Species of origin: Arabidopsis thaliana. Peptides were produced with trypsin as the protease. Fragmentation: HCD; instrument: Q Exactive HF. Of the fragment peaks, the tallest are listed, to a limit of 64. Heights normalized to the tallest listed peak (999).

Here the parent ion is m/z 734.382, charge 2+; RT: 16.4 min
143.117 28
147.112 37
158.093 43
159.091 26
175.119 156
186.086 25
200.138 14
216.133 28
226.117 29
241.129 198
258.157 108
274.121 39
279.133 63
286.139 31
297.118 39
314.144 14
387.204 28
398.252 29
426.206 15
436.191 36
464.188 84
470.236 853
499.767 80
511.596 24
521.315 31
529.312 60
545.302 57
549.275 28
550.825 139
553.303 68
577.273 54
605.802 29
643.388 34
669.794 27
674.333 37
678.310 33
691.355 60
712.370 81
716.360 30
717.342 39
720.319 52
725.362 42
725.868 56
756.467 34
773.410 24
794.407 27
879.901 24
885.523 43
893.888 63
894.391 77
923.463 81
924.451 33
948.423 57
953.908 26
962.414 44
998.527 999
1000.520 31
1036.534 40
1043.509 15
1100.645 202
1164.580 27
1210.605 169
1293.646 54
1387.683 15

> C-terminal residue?
R, that is, arginine.

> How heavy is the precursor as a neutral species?
1466.749 Da, the result of (m/z minus 1.00728) times 2.

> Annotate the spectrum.
y1-NH3 = 158.09, y1 = 175.12, int. PQ = 226.12, b2-NH3 = 241.13, b2 = 258.16, y6²⁺ = 387.20, b4 = 470.24, y8²⁺ = 499.77, y4 = 545.30, b5-H2O = 549.28, y10²⁺ = 605.80, b6-NH3 = 678.31, p-H2O²⁺ = 725.36, p-NH3²⁺ = 725.87, y6 = 773.41, b7 = 794.41, b8 = 923.46, y8 = 998.53, b9 = 1036.53, b10 = 1164.58, y10 = 1210.61, b11 = 1293.65

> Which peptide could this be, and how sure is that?
TRPDPQVEIQER (prob. 99%)

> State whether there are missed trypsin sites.
There are none.

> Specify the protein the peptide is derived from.
Uncharacterized protein (AXX17_At1g17540, A0A178WBR9), residues 9 to 20 (not unique: other genes encoding it, 1).

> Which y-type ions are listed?
y1, y4, y6, y8 and y10.